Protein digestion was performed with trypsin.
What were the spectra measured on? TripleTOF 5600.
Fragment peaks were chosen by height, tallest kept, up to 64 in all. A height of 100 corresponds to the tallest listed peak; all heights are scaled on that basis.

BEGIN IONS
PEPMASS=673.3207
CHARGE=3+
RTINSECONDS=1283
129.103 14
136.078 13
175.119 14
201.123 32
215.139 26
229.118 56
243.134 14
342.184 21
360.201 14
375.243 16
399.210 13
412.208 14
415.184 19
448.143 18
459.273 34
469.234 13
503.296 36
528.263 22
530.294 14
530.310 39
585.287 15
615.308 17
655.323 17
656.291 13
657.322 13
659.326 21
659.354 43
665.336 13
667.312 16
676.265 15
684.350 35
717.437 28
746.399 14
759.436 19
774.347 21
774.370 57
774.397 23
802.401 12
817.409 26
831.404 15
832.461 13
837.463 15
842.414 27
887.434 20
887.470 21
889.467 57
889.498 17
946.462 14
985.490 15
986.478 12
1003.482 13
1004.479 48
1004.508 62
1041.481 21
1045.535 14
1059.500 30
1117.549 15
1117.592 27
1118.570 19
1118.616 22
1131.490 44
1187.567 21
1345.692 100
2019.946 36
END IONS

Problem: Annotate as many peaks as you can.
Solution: [(175.119, "y1+ +R"), (360.201, "y3+ +NA"), (459.273, "y4+ +V"), (530.310, "y5+ +A"), (659.354, "y6+ +E"), (774.370, "y7+ +D"), (887.470, "y8+ +L"), (1059.500, "y10+ +GD"), (1187.567, "y11+ +Q"), (802.401, "y15++"), (243.134, "b2+ +LE"), (415.184, "b4+ +GD"), (528.263, "b5+ +I"), (585.287, "b6+ +G"), (684.350, "b7+ +V"), (831.404, "b8+ +M[Oxidation]"), (1131.490, "b11+ +QGD"), (1041.481, "y10-H2O+"), (215.139, "a2+"), (667.312, "p-H2O+++")]

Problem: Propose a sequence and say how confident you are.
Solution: LEGDIGVM[Oxidation]QGDLDEAVNAR (99%)

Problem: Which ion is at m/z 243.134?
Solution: m/z 243.134 is due to b2+, that is, the first 2 residues (LE), charge 1+.

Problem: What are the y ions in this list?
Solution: y1, y3, y4, y5, y6, y7, y8, y10, y11 and y15.